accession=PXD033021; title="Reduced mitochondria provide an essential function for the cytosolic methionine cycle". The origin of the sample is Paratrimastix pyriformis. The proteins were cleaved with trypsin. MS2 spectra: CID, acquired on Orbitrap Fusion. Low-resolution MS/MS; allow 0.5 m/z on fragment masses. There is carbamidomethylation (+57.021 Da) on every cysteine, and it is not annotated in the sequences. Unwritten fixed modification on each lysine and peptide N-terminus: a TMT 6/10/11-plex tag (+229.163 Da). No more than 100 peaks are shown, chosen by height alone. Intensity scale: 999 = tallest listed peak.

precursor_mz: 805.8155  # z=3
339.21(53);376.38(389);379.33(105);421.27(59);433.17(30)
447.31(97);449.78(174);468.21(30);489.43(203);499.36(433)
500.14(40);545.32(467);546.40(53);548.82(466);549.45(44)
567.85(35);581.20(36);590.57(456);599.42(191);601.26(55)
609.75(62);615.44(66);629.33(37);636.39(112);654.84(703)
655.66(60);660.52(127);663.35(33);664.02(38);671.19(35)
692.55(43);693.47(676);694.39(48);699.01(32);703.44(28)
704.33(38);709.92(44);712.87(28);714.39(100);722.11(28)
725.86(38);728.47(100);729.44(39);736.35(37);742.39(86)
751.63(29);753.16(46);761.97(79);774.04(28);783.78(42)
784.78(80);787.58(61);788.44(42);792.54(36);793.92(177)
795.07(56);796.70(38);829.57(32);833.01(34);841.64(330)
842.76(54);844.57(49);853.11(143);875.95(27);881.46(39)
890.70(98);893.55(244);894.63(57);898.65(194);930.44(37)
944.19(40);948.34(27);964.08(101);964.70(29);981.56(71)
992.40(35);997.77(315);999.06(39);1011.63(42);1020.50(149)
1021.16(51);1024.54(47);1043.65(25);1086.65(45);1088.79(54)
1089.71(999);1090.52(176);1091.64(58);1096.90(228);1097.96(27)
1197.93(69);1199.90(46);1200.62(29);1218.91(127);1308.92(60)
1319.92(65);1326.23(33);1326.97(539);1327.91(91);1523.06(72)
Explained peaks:
376.38  y1
489.43  y2
636.39  y3
693.47  y4
893.55  y6
447.31  y6 2+
1089.71  y8
545.32  y8 2+
1218.91  y9
1319.92  y10
660.52  y10 2+
844.57  y14 2+
615.44  b4
728.47  b5
841.64  b6
898.65  b7
449.78  b7 2+
997.77  b8
1096.90  b9
548.82  b9 2+
1197.93  b10
599.42  b10 2+
1326.97  b11
664.02  b11 2+
1523.06  b13
890.70  b16 2+
964.08  b17 2+
1020.50  b18 2+
590.57  b10-H2O 2+
654.84  b11-H2O 2+
853.11  b15-H2O 2+
694.39  y4 13C
729.44  b5 13C
842.76  b6 13C
894.63  y6 13C
1090.52  y8 13C
1097.96  b9 13C
1327.91  b11 13C
Candidate: NGTLLIGVVTEPVSLGM[Oxidation]IK - confident
PTMs: oxidation on M17; Molecular formula: C103[13C]8H193N23[15N]2O31S; Calculated mass: 2414.4224 Da; Precursor mass error: +0.9 ppm; Matched intensity: 72%; Bonds covered: 13 of 18; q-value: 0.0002; Observed mass: 2414.425 Da; Residues whose order the peaks leave open: N1-L4, P12-V13, S14-L15